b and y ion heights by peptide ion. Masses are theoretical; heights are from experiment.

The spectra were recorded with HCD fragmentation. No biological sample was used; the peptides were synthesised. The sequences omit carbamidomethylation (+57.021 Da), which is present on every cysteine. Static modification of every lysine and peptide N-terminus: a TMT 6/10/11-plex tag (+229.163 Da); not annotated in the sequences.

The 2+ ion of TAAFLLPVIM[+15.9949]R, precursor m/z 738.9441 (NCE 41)
- Mz:175.119 relInt:41 ion:y1
- Mz:331.218 relInt:33 ion:b1
- Mz:402.255 relInt:32 ion:b2
- Mz:473.292 relInt:50 ion:b3
- Mz:620.361 relInt:85 ion:b4
- Mz:631.360 relInt:1 ion:y5
- Mz:733.445 relInt:100 ion:b5
- Mz:846.529 relInt:70 ion:b6
- Mz:943.581 relInt:2 ion:b7
- Mz:1042.650 relInt:7 ion:b8
- Mz:1155.734 relInt:1 ion:b9

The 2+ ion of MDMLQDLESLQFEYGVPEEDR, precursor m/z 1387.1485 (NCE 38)
- Mz:175.119 relInt:41 ion:y1
- Mz:290.146 relInt:17 ion:y2
- Mz:361.211 relInt:17 ion:b1
- Mz:419.188 relInt:14 ion:y3
- Mz:476.238 relInt:100 ion:b2
- Mz:607.278 relInt:42 ion:b3
- Mz:645.284 relInt:56 ion:y5
- Mz:720.362 relInt:31 ion:b4
- Mz:744.352 relInt:7 ion:y6
- Mz:801.374 relInt:16 ion:y7
- Mz:848.421 relInt:20 ion:b5
- Mz:963.448 relInt:63 ion:b6
- Mz:964.437 relInt:40 ion:y8
- Mz:1076.532 relInt:12 ion:b7
- Mz:1093.480 relInt:8 ion:y9
- Mz:1205.574 relInt:15 ion:b8
- Mz:1240.548 relInt:7 ion:y10
- Mz:1292.606 relInt:7 ion:b9
- Mz:1368.607 relInt:5 ion:y11
- Mz:1568.723 relInt:6 ion:y13
- Mz:1697.765 relInt:4 ion:y14
- Mz:1810.849 relInt:5 ion:y15

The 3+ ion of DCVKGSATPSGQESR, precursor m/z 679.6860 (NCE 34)
- Mz:175.119 relInt:49 ion:y1
- Mz:262.151 relInt:100 ion:y2
- Mz:345.197 relInt:51 ion:b1
- Mz:380.683 relInt:4 ion:y7++
- Mz:391.194 relInt:7 ion:y3
- Mz:481.281 relInt:26 ion:b4++
- Mz:505.228 relInt:35 ion:b2
- Mz:509.791 relInt:14 ion:b5++
- Mz:519.252 relInt:4 ion:y4
- Mz:553.307 relInt:39 ion:b6++
- Mz:588.826 relInt:46 ion:b7++
- Mz:604.296 relInt:21 ion:b3
- Mz:639.350 relInt:91 ion:b8++
- Mz:663.306 relInt:12 ion:y6
- Mz:687.876 relInt:4 ion:b9++
- Mz:717.381 relInt:25 ion:y12++
- Mz:731.392 relInt:18 ion:b10++
- Mz:759.903 relInt:19 ion:b11++
- Mz:760.358 relInt:84 ion:y7
- Mz:766.915 relInt:11 ion:y13++
- Mz:823.932 relInt:25 ion:b12++
- Mz:846.930 relInt:37 ion:y14++
- Mz:861.406 relInt:23 ion:y8
- Mz:888.454 relInt:26 ion:b13++
- Mz:931.970 relInt:35 ion:b14++
- Mz:932.443 relInt:47 ion:y9
- Mz:1019.475 relInt:23 ion:y10
- Mz:1076.497 relInt:54 ion:y11
- Mz:1105.608 relInt:7 ion:b6
- Mz:1176.645 relInt:5 ion:b7
- Mz:1277.692 relInt:14 ion:b8
- Mz:1433.755 relInt:4 ion:y12

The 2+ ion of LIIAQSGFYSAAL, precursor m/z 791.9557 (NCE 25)
- Mz:132.102 relInt:8 ion:y1
- Mz:203.139 relInt:23 ion:y2
- Mz:343.254 relInt:7 ion:b1
- Mz:361.208 relInt:11 ion:y4
- Mz:456.338 relInt:17 ion:b2
- Mz:569.422 relInt:35 ion:b3
- Mz:640.460 relInt:17 ion:b4
- Mz:768.518 relInt:54 ion:b5
- Mz:855.550 relInt:25 ion:b6
- Mz:912.572 relInt:94 ion:b7
- Mz:1059.640 relInt:100 ion:b8
- Mz:1222.703 relInt:18 ion:b9
- Mz:1309.735 relInt:10 ion:b10

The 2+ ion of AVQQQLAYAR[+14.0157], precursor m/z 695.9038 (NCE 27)
- Mz:189.135 relInt:100 ion:y1
- Mz:301.207 relInt:92 ion:b1
- Mz:400.276 relInt:84 ion:b2
- Mz:423.235 relInt:12 ion:y3
- Mz:494.272 relInt:12 ion:y4
- Mz:528.334 relInt:46 ion:b3
- Mz:607.356 relInt:22 ion:y5
- Mz:656.393 relInt:43 ion:b4
- Mz:735.415 relInt:24 ion:y6
- Mz:784.451 relInt:23 ion:b5
- Mz:863.473 relInt:25 ion:y7
- Mz:897.536 relInt:36 ion:b6
- Mz:968.573 relInt:61 ion:b7
- Mz:991.532 relInt:56 ion:y8
- Mz:1090.600 relInt:48 ion:y9
- Mz:1131.636 relInt:28 ion:b8
- Mz:1202.673 relInt:41 ion:b9

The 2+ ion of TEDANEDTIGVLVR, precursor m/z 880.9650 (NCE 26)
- Mz:175.119 relInt:39 ion:y1
- Mz:274.187 relInt:4 ion:y2
- Mz:331.218 relInt:16 ion:b1
- Mz:387.271 relInt:8 ion:y3
- Mz:460.260 relInt:23 ion:b2
- Mz:486.340 relInt:2 ion:y4
- Mz:543.361 relInt:9 ion:y5
- Mz:575.287 relInt:100 ion:b3
- Mz:646.325 relInt:9 ion:b4
- Mz:656.445 relInt:4 ion:y6
- Mz:757.493 relInt:81 ion:y7
- Mz:760.367 relInt:6 ion:b5
- Mz:889.410 relInt:11 ion:b6
- Mz:1001.563 relInt:5 ion:y9
- Mz:1004.437 relInt:62 ion:b7
- Mz:1105.485 relInt:6 ion:b8
- Mz:1115.605 relInt:7 ion:y10
- Mz:1186.643 relInt:54 ion:y11
- Mz:1218.569 relInt:9 ion:b9
- Mz:1275.590 relInt:7 ion:b10
- Mz:1301.670 relInt:12 ion:y12
- Mz:1374.659 relInt:9 ion:b11
- Mz:1430.712 relInt:8 ion:y13
- Mz:1487.743 relInt:5 ion:b12
- Mz:1586.811 relInt:10 ion:b13

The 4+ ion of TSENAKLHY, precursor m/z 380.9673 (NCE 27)
- Mz:182.081 relInt:24 ion:y1
- Mz:319.140 relInt:97 ion:y2
- Mz:395.245 relInt:41 ion:y4++
- Mz:418.250 relInt:73 ion:b2
- Mz:430.763 relInt:100 ion:y5++
- Mz:432.224 relInt:36 ion:y3
- Mz:447.263 relInt:6 ion:b8+++
- Mz:487.785 relInt:64 ion:y6++
- Mz:545.319 relInt:13 ion:b6++
- Mz:547.292 relInt:34 ion:b3
- Mz:552.306 relInt:61 ion:y7++
- Mz:601.861 relInt:14 ion:b7++
- Mz:661.335 relInt:6 ion:b4
- Mz:789.482 relInt:4 ion:y4